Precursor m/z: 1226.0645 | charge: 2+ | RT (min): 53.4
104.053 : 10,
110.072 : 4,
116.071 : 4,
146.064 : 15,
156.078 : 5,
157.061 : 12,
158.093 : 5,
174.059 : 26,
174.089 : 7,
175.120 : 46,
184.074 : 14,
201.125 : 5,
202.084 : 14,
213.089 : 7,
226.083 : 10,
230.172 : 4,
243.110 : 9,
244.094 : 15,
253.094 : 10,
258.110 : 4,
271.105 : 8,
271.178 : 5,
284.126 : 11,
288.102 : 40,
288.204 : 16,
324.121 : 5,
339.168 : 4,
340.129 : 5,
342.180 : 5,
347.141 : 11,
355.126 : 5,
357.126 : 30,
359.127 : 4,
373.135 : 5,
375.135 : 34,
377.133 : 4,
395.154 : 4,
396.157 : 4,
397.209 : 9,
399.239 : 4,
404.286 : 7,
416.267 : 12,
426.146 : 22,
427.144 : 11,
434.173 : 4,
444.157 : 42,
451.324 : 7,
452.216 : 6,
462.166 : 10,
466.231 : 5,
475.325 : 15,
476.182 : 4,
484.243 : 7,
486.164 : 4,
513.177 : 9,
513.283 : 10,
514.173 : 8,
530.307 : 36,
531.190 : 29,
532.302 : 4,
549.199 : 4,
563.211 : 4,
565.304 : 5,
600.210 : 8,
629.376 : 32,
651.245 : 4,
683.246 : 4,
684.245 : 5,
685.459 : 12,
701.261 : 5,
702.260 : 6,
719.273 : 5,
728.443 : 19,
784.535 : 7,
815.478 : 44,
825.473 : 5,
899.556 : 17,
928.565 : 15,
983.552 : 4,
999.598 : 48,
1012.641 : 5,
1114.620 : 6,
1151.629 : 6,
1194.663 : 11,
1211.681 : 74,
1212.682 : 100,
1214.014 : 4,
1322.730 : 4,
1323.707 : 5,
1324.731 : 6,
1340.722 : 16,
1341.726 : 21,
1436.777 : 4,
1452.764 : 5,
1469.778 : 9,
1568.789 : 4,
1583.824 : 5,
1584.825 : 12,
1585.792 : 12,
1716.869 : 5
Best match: (ac)-MNSSSSTMNEEPDALSVVNQLR
Reliability: firm, 99%
Mods: acetylation on the N-terminus
Formula: C98H163N29O40S2
Monoisotopic mass: 2450.1054 Da
Precursor error: +3.7 ppm
Bond coverage: 18 of 21
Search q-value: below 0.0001
Precursor neutral mass: 2450.114 Da
Residues whose order the peaks leave open: S6-N9
Matched peaks:
1212.68 → y11 iso1
1211.68 → y11
999.60 → y9
175.12 → y1
815.48 → y7
444.16 → b4-H2O
288.10 → b2
530.31 → y4
375.14 → b3
629.38 → y5
357.13 → b3-H2O
531.19 → b5-H2O
174.06 → b1
1341.73 → y12 iso1
728.44 → y6
1340.72 → y12
288.20 → y2
146.06 → a1
928.57 → y8
244.09 → NE internal
202.08 → NS internal
184.07 → NS-H2O internal
416.27 → y3
347.14 → a3
284.13 → PDA internal
1194.66 → y11-NH3
104.05 → imm M
513.28 → y4-NH3
462.17 → b4
226.08 → NE-H2O internal
1469.78 → y13
243.11 → NQ internal
397.21 → PDAL internal
174.09 → NS-CO internal
484.24 → PDALS internal
213.09 → PD internal
1114.62 → y10
158.09 → y1-NH3
1323.71 → y12-NH3
342.18 → VNQ internal
355.13 → NEE-H2O internal
373.14 → NEE internal
719.27 → b7-H2O
271.18 → y2-NH3
201.13 → LS internal
476.18 → TMNE internal
399.24 → y3-NH3
549.20 → b5
434.17 → a4

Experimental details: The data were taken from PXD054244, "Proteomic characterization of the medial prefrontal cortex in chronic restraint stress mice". Organism of origin: Mus musculus. Conditions of this sample: material: medial prefrontal cortex. Proteins were proteolysed with trypsin. The instrument in this experiment was Orbitrap Fusion Lumos.